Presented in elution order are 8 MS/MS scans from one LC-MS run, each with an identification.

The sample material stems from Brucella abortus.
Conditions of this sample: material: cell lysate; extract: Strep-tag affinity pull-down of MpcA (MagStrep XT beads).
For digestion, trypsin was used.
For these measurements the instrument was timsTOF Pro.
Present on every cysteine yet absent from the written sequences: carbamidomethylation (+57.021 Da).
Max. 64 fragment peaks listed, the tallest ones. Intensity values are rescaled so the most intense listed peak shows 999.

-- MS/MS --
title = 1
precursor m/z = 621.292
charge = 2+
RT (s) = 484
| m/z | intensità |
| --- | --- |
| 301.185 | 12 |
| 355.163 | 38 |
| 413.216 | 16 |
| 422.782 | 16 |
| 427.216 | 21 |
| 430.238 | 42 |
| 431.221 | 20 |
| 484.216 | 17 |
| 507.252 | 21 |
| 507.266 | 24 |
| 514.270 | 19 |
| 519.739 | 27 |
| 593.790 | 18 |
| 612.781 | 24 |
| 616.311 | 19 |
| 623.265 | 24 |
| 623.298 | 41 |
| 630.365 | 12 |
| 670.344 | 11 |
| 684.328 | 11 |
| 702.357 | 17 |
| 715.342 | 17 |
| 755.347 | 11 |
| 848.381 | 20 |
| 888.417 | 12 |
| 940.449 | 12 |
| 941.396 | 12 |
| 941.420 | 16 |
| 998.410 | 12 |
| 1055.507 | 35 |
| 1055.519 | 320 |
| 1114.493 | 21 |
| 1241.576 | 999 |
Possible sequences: {"GEPAADRDEGPK": 0.90}
Theoretical neutral mass: 1240.5684 Da; Share of listed intensity explained: 64%; Protein: ABC transporter, ATP-binding protein (BruAb1_0711, Q57E48)
Matched peaks: 301.185 y3, 355.163 b4, 430.238 y4, 519.739 y10-NH3 2+, 612.781 precursor-NH3 2+, 684.328 y6-NH3, 940.449 y9-H2O, 941.396 b9, 941.420 y9-NH3, 998.410 b10, 1055.507 y10, 1241.576 precursor

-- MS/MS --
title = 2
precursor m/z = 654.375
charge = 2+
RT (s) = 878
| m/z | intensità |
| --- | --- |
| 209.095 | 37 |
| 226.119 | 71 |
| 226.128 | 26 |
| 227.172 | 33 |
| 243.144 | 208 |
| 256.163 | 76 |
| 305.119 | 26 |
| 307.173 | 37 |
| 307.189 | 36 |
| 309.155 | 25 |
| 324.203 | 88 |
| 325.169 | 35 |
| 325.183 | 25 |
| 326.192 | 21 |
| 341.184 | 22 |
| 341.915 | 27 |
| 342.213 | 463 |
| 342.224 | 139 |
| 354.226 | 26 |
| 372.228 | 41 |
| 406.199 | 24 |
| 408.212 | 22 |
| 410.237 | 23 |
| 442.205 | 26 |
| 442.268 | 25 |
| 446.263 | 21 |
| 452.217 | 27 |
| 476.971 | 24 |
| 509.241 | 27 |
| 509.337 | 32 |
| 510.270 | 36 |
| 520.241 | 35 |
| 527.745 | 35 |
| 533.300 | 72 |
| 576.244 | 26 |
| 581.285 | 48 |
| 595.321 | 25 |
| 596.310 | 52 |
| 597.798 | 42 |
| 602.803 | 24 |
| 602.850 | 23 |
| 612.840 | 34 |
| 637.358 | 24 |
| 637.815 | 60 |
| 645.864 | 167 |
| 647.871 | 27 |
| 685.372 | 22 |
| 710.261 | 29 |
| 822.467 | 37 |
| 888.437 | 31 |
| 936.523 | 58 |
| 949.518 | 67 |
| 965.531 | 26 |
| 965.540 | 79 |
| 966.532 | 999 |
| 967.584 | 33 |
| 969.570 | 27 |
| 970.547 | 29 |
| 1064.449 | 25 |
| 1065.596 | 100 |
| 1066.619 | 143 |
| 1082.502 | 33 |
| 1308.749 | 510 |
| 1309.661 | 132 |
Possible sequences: {"NKVPALQANPQK": 0.90}
Theoretical neutral mass: 1306.7357 Da; Share of listed intensity explained: 50%; Protein: Small ribosomal subunit protein uS12 (rpsL, Q57CQ3)
Matched peaks: 226.119 b2-NH3, 243.144 b2, 324.203 b3-H2O, 325.183 b3-NH3, 342.213 b3, 372.228 y3, 410.237 int. PALQ, 533.300 y10 2+, 595.321 int. PALQAN, 645.864 precursor-NH3 2+, 685.372 y6, 936.523 b9, 949.518 y9-NH3, 966.532 y9, 1065.596 y10

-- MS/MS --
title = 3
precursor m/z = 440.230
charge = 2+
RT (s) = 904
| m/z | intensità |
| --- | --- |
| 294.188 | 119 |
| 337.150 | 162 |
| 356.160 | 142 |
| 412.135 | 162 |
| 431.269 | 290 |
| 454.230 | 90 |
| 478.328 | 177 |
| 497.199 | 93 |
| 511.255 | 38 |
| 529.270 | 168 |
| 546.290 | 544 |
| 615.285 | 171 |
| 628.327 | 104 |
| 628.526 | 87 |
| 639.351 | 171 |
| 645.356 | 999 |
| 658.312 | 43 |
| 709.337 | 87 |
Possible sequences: {"AYVDNGLK": 0.90}
Theoretical neutral mass: 878.4498 Da; Share of listed intensity explained: 58%; Protein: Leu/Ile/Val-binding protein homolog 6 (BruAb2_0578, Q578E0)
Matched peaks: 431.269 y4, 529.270 y5-NH3, 546.290 y5, 628.327 y6-NH3, 645.356 y6

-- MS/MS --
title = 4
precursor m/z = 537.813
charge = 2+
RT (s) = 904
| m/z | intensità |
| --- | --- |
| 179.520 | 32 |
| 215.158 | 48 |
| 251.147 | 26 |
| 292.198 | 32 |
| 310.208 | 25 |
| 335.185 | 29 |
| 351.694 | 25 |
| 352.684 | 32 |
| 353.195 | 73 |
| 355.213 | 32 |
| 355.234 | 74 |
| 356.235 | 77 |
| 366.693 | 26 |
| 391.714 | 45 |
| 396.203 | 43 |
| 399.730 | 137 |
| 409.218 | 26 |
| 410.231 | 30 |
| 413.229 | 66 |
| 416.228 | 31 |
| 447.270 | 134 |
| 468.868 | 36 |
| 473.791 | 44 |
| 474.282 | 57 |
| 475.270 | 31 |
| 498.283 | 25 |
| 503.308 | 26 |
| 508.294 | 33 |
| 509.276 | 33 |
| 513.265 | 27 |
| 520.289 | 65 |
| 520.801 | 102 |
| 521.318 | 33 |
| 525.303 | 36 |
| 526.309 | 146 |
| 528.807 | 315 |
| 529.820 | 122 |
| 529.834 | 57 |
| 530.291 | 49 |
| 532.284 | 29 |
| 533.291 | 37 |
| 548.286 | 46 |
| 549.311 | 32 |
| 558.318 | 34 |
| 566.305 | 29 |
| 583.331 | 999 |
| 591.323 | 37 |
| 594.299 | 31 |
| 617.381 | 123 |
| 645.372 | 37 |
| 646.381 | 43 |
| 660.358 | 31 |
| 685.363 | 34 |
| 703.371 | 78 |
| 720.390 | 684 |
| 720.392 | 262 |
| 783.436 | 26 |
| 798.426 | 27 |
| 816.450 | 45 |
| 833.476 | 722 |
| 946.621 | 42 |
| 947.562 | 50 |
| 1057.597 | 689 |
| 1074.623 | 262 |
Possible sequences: {"QLLHGLHTR": 0.99}
Theoretical neutral mass: 1073.6094 Da; Share of listed intensity explained: 56%; Protein: DNA gyrase subunit B (gyrB, Q57FP6)
Matched peaks: 351.694 y6-H2O 2+, 355.234 b3, 396.203 y3-NH3, 409.218 int. GLHT, 413.229 y3, 474.282 b4-H2O, 475.270 b4-NH3, 508.294 y4-H2O, 521.318 a5, 526.309 y4, 528.807 precursor-H2O 2+, 532.284 b5-NH3, 549.311 b5, 566.305 y5-NH3, 583.331 y5, 645.372 b6-NH3, 703.371 y6-NH3, 720.390 y6, 816.450 y7-NH3, 833.476 y7, 1074.623 precursor

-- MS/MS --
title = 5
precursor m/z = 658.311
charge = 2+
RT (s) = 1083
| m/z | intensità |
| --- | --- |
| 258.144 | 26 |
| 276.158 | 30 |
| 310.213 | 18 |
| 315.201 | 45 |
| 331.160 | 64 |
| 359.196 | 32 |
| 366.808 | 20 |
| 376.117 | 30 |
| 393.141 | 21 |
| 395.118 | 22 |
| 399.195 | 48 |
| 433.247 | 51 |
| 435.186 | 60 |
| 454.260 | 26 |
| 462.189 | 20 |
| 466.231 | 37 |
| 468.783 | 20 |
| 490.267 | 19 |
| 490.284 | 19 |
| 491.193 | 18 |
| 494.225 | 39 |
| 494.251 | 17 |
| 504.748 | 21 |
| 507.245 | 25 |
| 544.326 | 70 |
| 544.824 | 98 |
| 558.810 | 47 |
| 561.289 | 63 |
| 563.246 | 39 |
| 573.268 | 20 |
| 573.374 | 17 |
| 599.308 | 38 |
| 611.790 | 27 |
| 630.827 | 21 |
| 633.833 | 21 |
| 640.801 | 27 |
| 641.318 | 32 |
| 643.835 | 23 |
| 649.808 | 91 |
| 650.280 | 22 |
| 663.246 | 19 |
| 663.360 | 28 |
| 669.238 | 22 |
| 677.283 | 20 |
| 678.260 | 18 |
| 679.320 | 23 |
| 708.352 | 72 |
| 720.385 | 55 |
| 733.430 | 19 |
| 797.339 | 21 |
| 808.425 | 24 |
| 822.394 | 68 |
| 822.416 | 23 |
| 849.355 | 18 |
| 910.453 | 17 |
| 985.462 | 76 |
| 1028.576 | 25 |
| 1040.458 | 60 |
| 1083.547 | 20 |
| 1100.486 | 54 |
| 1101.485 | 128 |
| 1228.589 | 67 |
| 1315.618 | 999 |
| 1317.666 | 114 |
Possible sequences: {"SKDYNFEGVEK": 0.99}
Theoretical neutral mass: 1314.6092 Da; Share of listed intensity explained: 52%; Protein: NarH, respiratory nitrate reductase, beta subunit (narH, Q577B3)
Matched peaks: 258.144 y2-H2O, 276.158 y2, 331.160 b3, 393.141 int. DYN, 466.231 a4, 494.225 b4, 561.289 y5, 649.808 precursor-NH3 2+, 708.352 y6, 822.394 y7, 985.462 y8, 1040.458 b9, 1100.486 y9, 1228.589 y10, 1315.618 precursor

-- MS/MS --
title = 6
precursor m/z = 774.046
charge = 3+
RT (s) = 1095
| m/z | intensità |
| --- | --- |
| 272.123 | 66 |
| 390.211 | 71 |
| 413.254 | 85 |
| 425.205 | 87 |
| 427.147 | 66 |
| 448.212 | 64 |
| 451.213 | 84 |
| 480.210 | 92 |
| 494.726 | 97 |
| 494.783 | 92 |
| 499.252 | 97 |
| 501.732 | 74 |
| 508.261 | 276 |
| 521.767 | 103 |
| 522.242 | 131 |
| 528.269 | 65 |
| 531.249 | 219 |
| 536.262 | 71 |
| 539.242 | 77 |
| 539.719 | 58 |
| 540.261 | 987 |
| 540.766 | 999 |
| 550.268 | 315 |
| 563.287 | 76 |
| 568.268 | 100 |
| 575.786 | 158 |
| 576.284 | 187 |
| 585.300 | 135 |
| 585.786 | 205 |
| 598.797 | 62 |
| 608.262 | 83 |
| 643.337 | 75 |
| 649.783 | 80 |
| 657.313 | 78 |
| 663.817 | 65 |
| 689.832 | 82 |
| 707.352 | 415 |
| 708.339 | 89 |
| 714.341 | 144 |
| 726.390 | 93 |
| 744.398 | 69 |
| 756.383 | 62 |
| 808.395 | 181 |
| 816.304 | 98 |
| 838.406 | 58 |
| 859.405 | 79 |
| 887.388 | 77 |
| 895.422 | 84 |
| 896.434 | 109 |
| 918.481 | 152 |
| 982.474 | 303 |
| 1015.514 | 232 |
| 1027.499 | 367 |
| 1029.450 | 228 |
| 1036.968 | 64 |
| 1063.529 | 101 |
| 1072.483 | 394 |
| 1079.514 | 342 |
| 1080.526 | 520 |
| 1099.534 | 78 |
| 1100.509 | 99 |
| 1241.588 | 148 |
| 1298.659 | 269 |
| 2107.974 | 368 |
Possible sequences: {"VIEDAEKDQAAAPSSTGISQM[+15.9949]R": 0.90}
Theoretical neutral mass: 2319.1013 Da; Share of listed intensity explained: 54%; Protein: Peptidase, M23/M37 family (BruAb1_0900, Q57DL9)
Matched peaks: 272.123 int. PSS, 448.212 y8 2+, 508.261 y10-CH4SO 2+, 528.269 b5, 531.249 y10-H2O 2+, 540.261 y10 2+, 540.766 y10 2+ isotope, 550.268 b10 2+, 575.786 y11 2+, 576.284 y11 2+ isotope, 585.786 b11 2+, 657.313 b6, 707.352 y6, 744.398 y7-CH4SO, 808.395 y7, 895.422 y8, 982.474 y9, 1015.514 y10-CH4SO, 1079.514 y10, 1099.534 b10, 1241.588 b12, 2107.974 y20

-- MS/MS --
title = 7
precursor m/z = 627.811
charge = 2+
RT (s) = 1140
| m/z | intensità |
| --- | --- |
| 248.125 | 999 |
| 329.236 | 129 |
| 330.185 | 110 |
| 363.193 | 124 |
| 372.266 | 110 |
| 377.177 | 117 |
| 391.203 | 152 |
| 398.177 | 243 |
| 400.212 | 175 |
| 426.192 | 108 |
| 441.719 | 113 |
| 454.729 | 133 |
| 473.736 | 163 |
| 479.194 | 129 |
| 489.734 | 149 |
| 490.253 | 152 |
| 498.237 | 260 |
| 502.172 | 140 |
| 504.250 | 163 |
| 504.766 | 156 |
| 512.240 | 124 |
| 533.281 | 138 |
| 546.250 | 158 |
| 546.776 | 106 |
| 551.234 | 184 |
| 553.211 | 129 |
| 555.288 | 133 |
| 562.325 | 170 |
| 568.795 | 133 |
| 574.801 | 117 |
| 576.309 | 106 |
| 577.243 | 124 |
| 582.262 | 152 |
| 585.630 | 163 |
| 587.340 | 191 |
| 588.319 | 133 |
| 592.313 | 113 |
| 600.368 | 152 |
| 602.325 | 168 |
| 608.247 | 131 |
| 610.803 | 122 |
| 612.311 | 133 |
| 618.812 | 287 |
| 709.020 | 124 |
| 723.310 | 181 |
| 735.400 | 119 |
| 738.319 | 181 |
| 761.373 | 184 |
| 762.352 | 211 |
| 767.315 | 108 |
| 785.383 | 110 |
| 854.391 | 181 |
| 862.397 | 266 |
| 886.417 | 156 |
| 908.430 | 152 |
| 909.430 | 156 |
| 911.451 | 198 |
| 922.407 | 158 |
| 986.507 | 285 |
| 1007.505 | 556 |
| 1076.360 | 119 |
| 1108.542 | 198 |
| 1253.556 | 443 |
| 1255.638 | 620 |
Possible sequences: {"LKSAGGSCFVTQ": 0.90}
Theoretical neutral mass: 1253.6074 Da; Share of listed intensity explained: 24%; Protein: SPOR domain-containing protein (BruAb1_0890, Q57DM9)
Matched peaks: 248.125 y2, 504.250 b10 2+, 618.812 precursor-H2O 2+, 723.310 y6-H2O, 761.373 b8, 908.430 b9, 909.430 b9 isotope, 1007.505 b10, 1108.542 b11

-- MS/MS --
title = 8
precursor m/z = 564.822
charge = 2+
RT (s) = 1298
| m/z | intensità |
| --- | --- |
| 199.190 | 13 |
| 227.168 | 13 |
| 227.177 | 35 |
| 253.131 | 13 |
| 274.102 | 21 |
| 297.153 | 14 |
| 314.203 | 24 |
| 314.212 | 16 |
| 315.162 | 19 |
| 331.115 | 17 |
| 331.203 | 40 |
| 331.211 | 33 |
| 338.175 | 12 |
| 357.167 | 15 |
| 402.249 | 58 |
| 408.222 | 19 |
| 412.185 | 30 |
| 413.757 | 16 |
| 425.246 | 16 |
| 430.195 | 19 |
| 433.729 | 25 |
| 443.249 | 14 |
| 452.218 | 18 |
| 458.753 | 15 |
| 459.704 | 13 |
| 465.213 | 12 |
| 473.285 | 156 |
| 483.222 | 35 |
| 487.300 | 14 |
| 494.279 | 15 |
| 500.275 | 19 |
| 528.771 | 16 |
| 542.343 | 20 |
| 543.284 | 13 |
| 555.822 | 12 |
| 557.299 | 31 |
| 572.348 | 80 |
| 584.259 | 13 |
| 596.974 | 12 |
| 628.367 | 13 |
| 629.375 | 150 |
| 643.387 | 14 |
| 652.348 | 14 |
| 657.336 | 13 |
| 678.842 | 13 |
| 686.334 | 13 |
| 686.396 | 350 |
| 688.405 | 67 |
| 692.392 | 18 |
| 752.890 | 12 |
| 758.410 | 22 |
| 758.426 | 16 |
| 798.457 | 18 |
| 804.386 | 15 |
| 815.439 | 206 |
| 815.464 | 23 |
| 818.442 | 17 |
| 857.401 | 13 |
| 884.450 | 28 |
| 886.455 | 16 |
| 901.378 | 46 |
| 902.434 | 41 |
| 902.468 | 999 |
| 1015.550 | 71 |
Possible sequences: {"IISEGGVAAGVR": 0.99}
Theoretical neutral mass: 1127.6299 Da; Share of listed intensity explained: 73%; Protein: Alanine--tRNA ligase (alaS, Q57CU0)
Matched peaks: 227.177 b2, 274.102 int. SEG, 314.203 b3, 331.211 y3, 402.249 y4, 408.222 y9 2+, 425.246 b4-H2O, 443.249 b4, 473.285 y5, 500.275 b5, 555.822 precursor-H2O 2+, 557.299 b6, 572.348 y6, 629.375 y7, 686.396 y8, 815.439 y9, 884.450 y10-H2O, 902.468 y10, 1015.550 y11